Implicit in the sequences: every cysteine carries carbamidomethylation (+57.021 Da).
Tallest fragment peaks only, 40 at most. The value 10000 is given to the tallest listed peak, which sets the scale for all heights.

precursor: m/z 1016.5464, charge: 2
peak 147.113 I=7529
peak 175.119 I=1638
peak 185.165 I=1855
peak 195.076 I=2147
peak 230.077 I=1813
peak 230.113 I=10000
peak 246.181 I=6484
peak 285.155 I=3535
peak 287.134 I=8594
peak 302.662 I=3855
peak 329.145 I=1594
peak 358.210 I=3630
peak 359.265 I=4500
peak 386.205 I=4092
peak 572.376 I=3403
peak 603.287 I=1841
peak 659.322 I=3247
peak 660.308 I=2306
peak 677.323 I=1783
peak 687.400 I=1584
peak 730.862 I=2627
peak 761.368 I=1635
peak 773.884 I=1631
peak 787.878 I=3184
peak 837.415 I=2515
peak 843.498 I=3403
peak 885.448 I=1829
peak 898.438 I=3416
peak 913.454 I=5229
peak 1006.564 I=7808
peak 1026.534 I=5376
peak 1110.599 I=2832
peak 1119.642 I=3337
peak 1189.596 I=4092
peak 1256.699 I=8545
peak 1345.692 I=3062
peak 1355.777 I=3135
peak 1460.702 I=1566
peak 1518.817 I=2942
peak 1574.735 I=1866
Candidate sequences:
  TQGVQYVHIYGVDNVLVK (confidence 99%)
Bond coverage: 15 of 17 | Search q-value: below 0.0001 | Source protein: UDP-N-acetylglucosamine diphosphorylase (EmuJ_000774100, A0A068Y6L6) | Location: 240-257 | Measured neutral mass: 2031.078 Da | Residues the ladder does not order: T1-Q2, G11-V12
Interpreted peaks: y1 = 147.113; y2 = 246.181; y3 = 359.265; y5 = 572.376; y6 = 687.400; y8 = 843.498; y9 = 1006.564; y10 = 1119.642; y11 = 1256.699; y12 = 1355.777; y13 = 1518.817; b2 = 230.113; b3 = 287.134; b4 = 386.205; b6 = 677.323; b8 = 913.454; b9 = 1026.534; b10 = 1189.596; b12 = 1345.692; b13 = 1460.702; b13^2+ = 730.862; b14 = 1574.735; b14^2+ = 787.878; b15^2+ = 837.415; b6-18 = 659.322; b6-17 = 660.308; b16-17^2+ = 885.448; a4 = 358.210; int(DN) = 230.077; int(QGV) = 285.155; int(VDN) = 329.145

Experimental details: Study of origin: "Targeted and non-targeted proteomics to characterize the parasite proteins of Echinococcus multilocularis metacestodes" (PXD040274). The sample under study is from Echinococcus multilocularis. Conditions of this sample: material: metacestode vesicle tissue; method: nanoLC C18, Q Exactive, data-dependent label-free. For digestion, trypsin was used. Fragmentation type: HCD.